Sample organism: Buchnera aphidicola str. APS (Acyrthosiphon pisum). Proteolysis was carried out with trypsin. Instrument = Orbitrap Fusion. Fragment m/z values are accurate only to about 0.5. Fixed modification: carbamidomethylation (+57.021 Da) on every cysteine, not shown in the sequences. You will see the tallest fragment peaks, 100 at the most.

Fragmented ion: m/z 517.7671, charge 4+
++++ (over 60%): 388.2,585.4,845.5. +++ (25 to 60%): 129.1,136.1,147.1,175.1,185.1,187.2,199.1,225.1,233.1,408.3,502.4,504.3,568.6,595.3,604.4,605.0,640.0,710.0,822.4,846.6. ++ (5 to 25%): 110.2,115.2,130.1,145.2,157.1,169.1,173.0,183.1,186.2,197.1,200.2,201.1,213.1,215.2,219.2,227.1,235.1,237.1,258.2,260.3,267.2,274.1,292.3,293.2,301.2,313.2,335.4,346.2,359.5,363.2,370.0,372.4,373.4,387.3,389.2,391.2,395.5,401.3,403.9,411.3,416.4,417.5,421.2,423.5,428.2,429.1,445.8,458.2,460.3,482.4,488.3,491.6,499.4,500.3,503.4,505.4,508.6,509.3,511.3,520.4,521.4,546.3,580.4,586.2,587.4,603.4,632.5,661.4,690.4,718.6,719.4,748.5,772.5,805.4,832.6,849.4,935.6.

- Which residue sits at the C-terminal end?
  Arginine [R].

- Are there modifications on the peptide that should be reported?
  No, none.

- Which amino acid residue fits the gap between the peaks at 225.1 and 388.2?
  The gap amounts to 163.1; the matching residue is tyrosine (Y) at residue mass 163.1.

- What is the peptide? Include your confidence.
  SHYMIGTAAGPHPYPTIVR, 0.99

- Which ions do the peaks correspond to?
  175.1 is y1; 274.1 is y2; 387.3 is y3; 488.3 is y4; 585.4 is y5; 748.5 is y6; 845.5 is y7; 604.4 is y11^2; 640.0 is y12^2; 690.4 is y13^2; 225.1 is b2; 388.2 is b3; 260.3 is b4^2; 157.1 is y1-H2O; 197.1 is a2; 136.1 is Y immonium; 389.2 is b3+i; 586.2 is y5+i; 846.6 is y7+i

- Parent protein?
  Tryptophan synthase beta chain (trpB, Q44685), residues 183 to 201.

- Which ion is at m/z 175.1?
  What appears at m/z 175.1 is y1, namely the last residue (R), charge 1+.

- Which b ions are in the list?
  b2, b3 and b4.